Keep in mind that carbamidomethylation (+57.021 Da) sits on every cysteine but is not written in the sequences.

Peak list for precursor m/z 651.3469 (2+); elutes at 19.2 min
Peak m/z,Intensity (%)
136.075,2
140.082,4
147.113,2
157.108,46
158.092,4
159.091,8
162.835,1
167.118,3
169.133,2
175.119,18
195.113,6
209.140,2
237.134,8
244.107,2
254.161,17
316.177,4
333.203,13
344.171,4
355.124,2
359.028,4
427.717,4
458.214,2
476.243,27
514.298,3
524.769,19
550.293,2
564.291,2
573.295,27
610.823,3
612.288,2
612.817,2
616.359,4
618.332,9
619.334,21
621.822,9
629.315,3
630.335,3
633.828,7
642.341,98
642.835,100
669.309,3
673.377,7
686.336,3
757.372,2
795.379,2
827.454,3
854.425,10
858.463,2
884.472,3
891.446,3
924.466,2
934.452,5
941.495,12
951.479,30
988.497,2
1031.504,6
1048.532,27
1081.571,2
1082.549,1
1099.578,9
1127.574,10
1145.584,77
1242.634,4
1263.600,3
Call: RPPPPAGPGGGWR
Conf.: 99%
Calculated monoisotopic mass: 1300.6789 Da; Mass error: +0.3 ppm; Share of listed intensity explained: 86%; Bond coverage: 11 of 12; Protein: IQ motif and Sec7 domain 2 (Iqsec2, A0A9L6KDT1); Position in protein: 22-34; Measured neutral mass: 1300.679 Da
Annotation:
642.835 → p-NH3++
642.341 → p-H2O++
1145.584 → y12
157.108 → y1-H2O
951.479 → y10
1048.532 → y11
476.243 → y10++
573.295 → y12++
524.769 → y11++
175.119 → y1
254.161 → b2
333.203 → b3-H2O
941.495 → b11
854.425 → y9
1127.574 → b12
1099.578 → a12
237.134 → b2-NH3
159.091 → imm. W
673.377 → b7
195.113 → int PP
1031.504 → y11-NH3
934.452 → y10-NH3
344.171 → y2-NH3
158.092 → y1-NH3
427.717 → y9++
616.359 → b6
167.118 → int PP-CO
827.454 → b9
686.336 → y7
884.472 → b10
669.309 → y7-NH3
629.315 → y6
757.372 → y8
244.107 → int GW
924.466 → b11-NH3
564.291 → b12++
612.288 → y6-NH3
458.214 → y4-NH3

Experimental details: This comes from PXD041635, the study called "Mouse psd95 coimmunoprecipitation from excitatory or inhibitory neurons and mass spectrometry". Species: Mus musculus. Sample details: genotype: PSD95-GFP knock-in, Cre in CaMKII excitatory neurons; neuron type: excitatory; extract: GFP nanobody pull-down of PSD95 complexes. For digestion, trypsin was used. Acquired on LTQ with HCD.